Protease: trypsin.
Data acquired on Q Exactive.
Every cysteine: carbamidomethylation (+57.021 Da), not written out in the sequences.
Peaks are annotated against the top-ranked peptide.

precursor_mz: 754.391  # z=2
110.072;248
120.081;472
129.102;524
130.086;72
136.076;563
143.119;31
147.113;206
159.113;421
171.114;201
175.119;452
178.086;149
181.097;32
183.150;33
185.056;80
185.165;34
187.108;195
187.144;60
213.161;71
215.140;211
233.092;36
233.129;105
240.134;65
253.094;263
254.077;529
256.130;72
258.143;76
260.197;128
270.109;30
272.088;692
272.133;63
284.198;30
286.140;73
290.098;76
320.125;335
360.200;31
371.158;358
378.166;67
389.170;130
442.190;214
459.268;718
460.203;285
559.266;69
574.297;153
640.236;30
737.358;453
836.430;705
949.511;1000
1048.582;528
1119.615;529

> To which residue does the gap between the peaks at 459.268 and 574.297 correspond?
It works out to 115.029, which fits aspartate (D) (residue mass 115.027).

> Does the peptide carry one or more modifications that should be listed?
No, none.

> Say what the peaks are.
immonium Y at 136.08, VA-CO internal at 143.12, SV-CO internal at 159.11, VA internal at 171.11, y(1) at 175.12, b(2)-H2O at 185.06, VI-CO internal at 185.17, SV internal at 187.11, VI internal at 213.16, SVA-H2O internal at 240.13, SVA internal at 258.14, b(3)-H2O at 272.09, y(2)-NH3 at 272.13, AVI internal at 284.20, DVA internal at 286.14, b(3) at 290.10, y(3) at 360.20, b(4)-H2O at 371.16, VYD internal at 378.17, b(4) at 389.17, b(5)-H2O at 442.19, y(4) at 459.27, b(5) at 460.20, b(6) at 559.27, y(5) at 574.30, y(6) at 737.36, y(7) at 836.43, y(8) at 949.51, y(9) at 1048.58, y(10) at 1119.62

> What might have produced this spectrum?
DSSVAVIVYDVANR, firm, 99%

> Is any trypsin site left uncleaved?
None were missed.

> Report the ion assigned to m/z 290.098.
For m/z 290.098, the assignment is b(3): the first 3 residues (DSS), charge 1+.